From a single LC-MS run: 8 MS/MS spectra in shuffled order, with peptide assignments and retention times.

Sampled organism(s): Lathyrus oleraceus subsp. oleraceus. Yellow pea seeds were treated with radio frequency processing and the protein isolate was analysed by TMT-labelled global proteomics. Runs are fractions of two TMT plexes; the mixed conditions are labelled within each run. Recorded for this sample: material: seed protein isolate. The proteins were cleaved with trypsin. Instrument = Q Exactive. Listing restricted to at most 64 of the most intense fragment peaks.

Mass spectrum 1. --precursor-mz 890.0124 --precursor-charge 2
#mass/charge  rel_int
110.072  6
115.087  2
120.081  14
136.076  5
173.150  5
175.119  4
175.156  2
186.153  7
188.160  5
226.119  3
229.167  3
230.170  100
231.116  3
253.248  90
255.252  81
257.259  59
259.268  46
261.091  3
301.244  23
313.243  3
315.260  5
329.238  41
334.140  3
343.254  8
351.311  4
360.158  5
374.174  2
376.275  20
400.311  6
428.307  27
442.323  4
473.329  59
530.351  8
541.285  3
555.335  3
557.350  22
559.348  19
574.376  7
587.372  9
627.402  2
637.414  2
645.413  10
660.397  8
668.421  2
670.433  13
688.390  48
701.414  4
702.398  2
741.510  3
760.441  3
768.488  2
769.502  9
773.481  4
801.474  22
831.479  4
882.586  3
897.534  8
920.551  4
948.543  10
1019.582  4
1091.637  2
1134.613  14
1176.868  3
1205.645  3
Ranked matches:
#1 (tmt)-VVMELFADATPK(tmt) | confident, 99%
Matched peaks: [(120.081, "Imm-F"), (230.170, "cleaved tag"), (301.244, "a1"), (329.238, "b1"), (334.140, "internal FAD"), (360.158, "internal VME"), (374.174, "internal MEL"), (376.275, "y1"), (400.311, "a2"), (428.307, "b2"), (473.329, "y2"), (557.350, "y3-NH3"), (559.348, "b3"), (574.376, "y3"), (627.402, "y4-H2O"), (645.413, "y4"), (660.397, "a4"), (688.390, "b4"), (760.441, "y5"), (773.481, "a5"), (801.474, "b5"), (831.479, "y6"), (920.551, "a6"), (948.543, "b6"), (1019.582, "b7"), (1091.637, "y8"), (1134.613, "b8"), (1205.645, "b9")]
tR = 78.0 min

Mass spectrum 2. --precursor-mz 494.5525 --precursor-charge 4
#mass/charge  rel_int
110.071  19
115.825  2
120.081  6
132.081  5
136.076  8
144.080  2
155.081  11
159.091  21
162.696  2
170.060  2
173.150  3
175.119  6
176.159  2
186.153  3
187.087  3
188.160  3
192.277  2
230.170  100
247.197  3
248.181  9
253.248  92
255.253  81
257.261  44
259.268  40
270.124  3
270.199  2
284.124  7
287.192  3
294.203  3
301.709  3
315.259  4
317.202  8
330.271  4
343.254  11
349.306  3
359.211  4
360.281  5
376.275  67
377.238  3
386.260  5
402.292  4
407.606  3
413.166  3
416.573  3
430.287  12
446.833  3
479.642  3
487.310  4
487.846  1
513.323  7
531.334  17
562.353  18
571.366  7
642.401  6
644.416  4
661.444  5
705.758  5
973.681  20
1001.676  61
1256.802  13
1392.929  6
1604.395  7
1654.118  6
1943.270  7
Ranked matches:
#1 (tmt)-SITLK(tmt)PGEEWK(tmt) | confident, 99%
Matched peaks: [(159.091, "Imm-W"), (230.170, "cleaved tag"), (284.124, "internal PGE"), (317.202, "b1"), (376.275, "y1"), (402.292, "a2"), (413.166, "internal PGEE"), (430.287, "b2"), (513.323, "b3-H2O"), (531.334, "b3"), (562.353, "y2"), (644.416, "b4"), (973.681, "a5"), (1001.676, "b5")]
tR = 52.3 min

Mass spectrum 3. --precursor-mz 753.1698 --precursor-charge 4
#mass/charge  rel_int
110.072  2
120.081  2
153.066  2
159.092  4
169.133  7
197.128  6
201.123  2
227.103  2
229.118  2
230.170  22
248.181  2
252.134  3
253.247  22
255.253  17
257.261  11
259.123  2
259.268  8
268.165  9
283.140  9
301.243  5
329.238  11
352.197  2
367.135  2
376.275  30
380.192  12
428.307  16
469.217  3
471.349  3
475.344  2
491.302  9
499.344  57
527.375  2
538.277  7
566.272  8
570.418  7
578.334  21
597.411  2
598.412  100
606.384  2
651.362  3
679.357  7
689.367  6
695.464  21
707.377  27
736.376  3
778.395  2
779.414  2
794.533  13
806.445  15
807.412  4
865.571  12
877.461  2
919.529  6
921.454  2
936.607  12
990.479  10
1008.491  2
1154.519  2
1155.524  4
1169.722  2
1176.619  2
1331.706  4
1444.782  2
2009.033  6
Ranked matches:
#1 (tmt)-VVAVPVAAPPGQWIGAGGSM(ox)IVESDK(tmt) | confident, 98%
Matched peaks: [(159.092, "Imm-W"), (169.133, "internal VP-CO"), (197.128, "internal VP"), (201.123, "internal VE-CO"), (229.118, "internal VE"), (230.170, "cleaved tag"), (252.134, "internal PPG"), (268.165, "internal AVP"), (283.140, "internal PGQ"), (301.243, "a1"), (329.238, "b1"), (376.275, "y1"), (380.192, "internal PPGQ"), (428.307, "b2"), (469.217, "internal PGQW"), (471.349, "a3"), (491.302, "y2"), (499.344, "b3"), (566.272, "internal PPGQW"), (570.418, "a4"), (578.334, "y3"), (598.412, "b4"), (679.357, "internal PPGQWI"), (689.367, "y4-H2O"), (695.464, "b5"), (707.377, "y4"), (794.533, "b6"), (806.445, "y5"), (865.571, "b7"), (919.529, "y6"), (936.607, "b8"), (1169.722, "b11-H2O"), (1331.706, "y12-CH4SO"), (1444.782, "y13-CH4SO")]
tR = 78.5 min

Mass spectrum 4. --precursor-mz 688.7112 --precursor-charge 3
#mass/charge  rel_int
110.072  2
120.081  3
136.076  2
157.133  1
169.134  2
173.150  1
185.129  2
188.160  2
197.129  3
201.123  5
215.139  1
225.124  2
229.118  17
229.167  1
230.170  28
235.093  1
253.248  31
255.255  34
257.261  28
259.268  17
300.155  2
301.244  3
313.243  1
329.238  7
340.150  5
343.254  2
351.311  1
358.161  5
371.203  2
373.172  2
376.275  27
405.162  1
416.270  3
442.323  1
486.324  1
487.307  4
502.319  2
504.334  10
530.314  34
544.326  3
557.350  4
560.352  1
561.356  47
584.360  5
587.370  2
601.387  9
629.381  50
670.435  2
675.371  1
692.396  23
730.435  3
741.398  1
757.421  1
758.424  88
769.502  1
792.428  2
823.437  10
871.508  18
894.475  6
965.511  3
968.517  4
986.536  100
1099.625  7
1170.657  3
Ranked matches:
#1 (tmt)-VSNVEIDLAAMMGQK(tmt) | confident, 99%
Matched peaks: [(157.133, "internal LA-CO"), (185.129, "internal LA"), (201.123, "internal VE-CO"), (229.118, "internal VE"), (230.170, "cleaved tag"), (300.155, "internal DLA"), (301.244, "a1"), (329.238, "b1"), (340.150, "internal EID-H2O"), (358.161, "internal EID"), (376.275, "y1"), (405.162, "internal AAMM"), (416.270, "b2"), (486.324, "y2-H2O"), (487.307, "y2-NH3"), (502.319, "a3"), (504.334, "y2"), (530.314, "b3"), (544.326, "y3-NH3"), (561.356, "y3"), (601.387, "a4"), (629.381, "b4"), (675.371, "y4-NH3"), (692.396, "y4"), (741.398, "b5-NH3"), (758.424, "b5"), (823.437, "y5"), (871.508, "b6"), (894.475, "y6"), (965.511, "y7"), (968.517, "b7-H2O"), (986.536, "b7"), (1099.625, "b8"), (1170.657, "b9")]
tR = 79.3 min

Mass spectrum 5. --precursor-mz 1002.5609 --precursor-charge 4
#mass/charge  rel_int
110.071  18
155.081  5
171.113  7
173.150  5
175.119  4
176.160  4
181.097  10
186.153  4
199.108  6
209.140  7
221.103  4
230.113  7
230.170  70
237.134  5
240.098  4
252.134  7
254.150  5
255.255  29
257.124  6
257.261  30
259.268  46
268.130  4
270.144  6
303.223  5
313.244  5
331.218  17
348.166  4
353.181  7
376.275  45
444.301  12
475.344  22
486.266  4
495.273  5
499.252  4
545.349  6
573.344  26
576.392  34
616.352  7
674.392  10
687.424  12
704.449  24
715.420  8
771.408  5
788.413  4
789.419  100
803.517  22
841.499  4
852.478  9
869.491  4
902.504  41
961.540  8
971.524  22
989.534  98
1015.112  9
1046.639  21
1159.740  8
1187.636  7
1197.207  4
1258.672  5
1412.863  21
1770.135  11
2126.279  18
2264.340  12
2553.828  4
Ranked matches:
#1 (tmt)-TIETDLSPTATQQQHVEEK(tmt)PGVIGSVVQTVK(tmt) | confident, 99%
Matched peaks: [(110.071, "Imm-H"), (155.081, "internal PG"), (171.113, "internal IG"), (181.097, "internal PT-H2O"), (199.108, "internal PT"), (209.140, "internal HV-CO"), (230.113, "internal TQ"), (230.170, "cleaved tag"), (237.134, "internal HV"), (252.134, "internal PTA-H2O"), (254.150, "internal PGV"), (257.124, "internal QQ"), (270.144, "internal PTA"), (303.223, "a1"), (331.218, "b1"), (376.275, "y1"), (444.301, "b2"), (475.344, "y2"), (499.252, "internal PTATQ"), (545.349, "a3"), (573.344, "b3"), (576.392, "y3"), (616.352, "internal EEK(tmt)"), (674.392, "b4"), (687.424, "y4-NH3"), (704.449, "y4"), (715.420, "internal VEEK(tmt)"), (771.408, "b5-H2O"), (789.419, "b5"), (803.517, "y5"), (902.504, "b6"), (961.540, "a7"), (971.524, "b7-H2O"), (989.534, "b7"), (1046.639, "y8"), (1187.636, "b9"), (1258.672, "b10"), (1412.863, "y12"), (1770.135, "y13"), (2264.340, "y17")]
tR = 62.0 min

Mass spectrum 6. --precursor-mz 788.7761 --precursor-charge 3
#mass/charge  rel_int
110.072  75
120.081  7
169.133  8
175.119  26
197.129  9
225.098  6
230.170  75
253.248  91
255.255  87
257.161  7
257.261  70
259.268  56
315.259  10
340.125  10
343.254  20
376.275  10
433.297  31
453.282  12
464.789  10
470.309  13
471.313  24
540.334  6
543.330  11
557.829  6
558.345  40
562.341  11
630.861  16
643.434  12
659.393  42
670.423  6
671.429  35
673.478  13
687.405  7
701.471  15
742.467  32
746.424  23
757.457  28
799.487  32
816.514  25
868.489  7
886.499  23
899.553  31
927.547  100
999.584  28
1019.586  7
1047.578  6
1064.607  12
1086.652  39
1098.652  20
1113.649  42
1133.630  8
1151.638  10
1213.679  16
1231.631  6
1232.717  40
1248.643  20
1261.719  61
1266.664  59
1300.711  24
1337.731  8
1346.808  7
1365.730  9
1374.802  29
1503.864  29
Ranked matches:
#1 (tmt)-IQSLAGQHSDVLESLSPVVR | confident, 99%
Matched peaks: [(110.072, "Imm-H"), (169.133, "internal PV-CO"), (175.119, "y1"), (197.129, "internal PV"), (225.098, "internal HS"), (230.170, "cleaved tag"), (257.161, "y2-NH3"), (315.259, "a1"), (340.125, "internal HSD"), (343.254, "b1"), (453.282, "y4-NH3"), (470.309, "y4"), (471.313, "b2"), (540.334, "b3-H2O"), (558.345, "b3"), (643.434, "a4"), (670.423, "y6"), (671.429, "b4"), (742.467, "b5"), (757.457, "y7"), (799.487, "b6"), (868.489, "y8-H2O"), (886.499, "y8"), (899.553, "a7"), (927.547, "b7"), (999.584, "y9"), (1047.578, "b8-NH3"), (1064.607, "b8"), (1098.652, "y10"), (1133.630, "b9-H2O"), (1151.638, "b9"), (1213.679, "y11"), (1248.643, "b10-H2O"), (1266.664, "b10"), (1300.711, "y12"), (1337.731, "a11"), (1365.730, "b11")]
Probably co-isolated: (tmt)-NK(tmt)PEWFLEISPEGK(tmt) [z=3] - y1 376.275, y2 433.297, y3 562.341, y4 659.393, b2 701.471, y5 746.424, b5 1113.649
tR = 65.0 min

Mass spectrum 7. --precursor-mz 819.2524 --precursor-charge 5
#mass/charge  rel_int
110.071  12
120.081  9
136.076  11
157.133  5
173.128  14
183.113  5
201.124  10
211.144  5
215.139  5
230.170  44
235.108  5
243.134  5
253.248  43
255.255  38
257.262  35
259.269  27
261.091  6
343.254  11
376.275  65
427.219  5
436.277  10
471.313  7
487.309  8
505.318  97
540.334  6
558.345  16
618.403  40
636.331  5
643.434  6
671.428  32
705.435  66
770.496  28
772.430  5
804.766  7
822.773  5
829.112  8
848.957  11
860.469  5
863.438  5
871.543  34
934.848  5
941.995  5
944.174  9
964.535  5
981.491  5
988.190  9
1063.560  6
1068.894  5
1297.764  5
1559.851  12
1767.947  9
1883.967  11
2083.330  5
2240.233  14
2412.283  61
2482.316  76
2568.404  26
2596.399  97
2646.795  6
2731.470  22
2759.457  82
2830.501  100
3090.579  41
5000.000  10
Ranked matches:
#1 (tmt)-LQSIVTPLSEFDHADK(tmt)GDALYAMELALSLEK(tmt) | confident, 99%
Matched peaks: [(110.071, "Imm-H"), (120.081, "Imm-F"), (136.076, "Imm-Y"), (173.128, "internal SI-CO"), (183.113, "internal SI-H2O"), (201.124, "internal SI"), (211.144, "internal PL"), (215.139, "internal EL-CO"), (230.170, "cleaved tag"), (235.108, "internal YA"), (243.134, "internal EL"), (261.091, "internal ME"), (343.254, "b1"), (376.275, "y1"), (427.219, "internal PLSE"), (436.277, "y6-H2O^2"), (471.313, "b2"), (487.309, "y2-H2O"), (505.318, "y2"), (540.334, "b3-H2O"), (558.345, "b3"), (618.403, "y3"), (643.434, "a4"), (671.428, "b4"), (705.435, "y4"), (770.496, "b5"), (804.766, "b18^3"), (848.957, "b13^2"), (871.543, "b6"), (941.995, "b15^2"), (944.174, "b22^3"), (1297.764, "b10"), (1559.851, "b12"), (1767.947, "b14"), (2240.233, "b16"), (2412.283, "b18"), (2568.404, "a20"), (2596.399, "b20"), (2731.470, "a21"), (2759.457, "b21"), (2830.501, "b22"), (3090.579, "b24")]
tR = 99.9 min

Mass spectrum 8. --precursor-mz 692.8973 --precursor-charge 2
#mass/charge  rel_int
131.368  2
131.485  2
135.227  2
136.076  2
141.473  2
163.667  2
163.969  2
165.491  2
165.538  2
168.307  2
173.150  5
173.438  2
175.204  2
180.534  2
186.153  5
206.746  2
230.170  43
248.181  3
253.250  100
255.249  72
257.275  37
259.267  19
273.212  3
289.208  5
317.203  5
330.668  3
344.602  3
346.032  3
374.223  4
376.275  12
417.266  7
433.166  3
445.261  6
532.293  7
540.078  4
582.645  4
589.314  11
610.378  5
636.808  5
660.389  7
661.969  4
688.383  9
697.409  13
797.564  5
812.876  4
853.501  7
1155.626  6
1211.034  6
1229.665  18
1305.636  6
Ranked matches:
#1 (tmt)-SGASGVSSFK(tmt) | confident, 99%
Matched peaks: [(230.170, "cleaved tag"), (289.208, "a1"), (317.203, "b1"), (374.223, "b2"), (376.275, "y1"), (417.266, "a3"), (445.261, "b3"), (532.293, "b4"), (589.314, "b5"), (610.378, "y3"), (660.389, "a6"), (688.383, "b6"), (697.409, "y4"), (853.501, "y6")]
tR = 37.7 min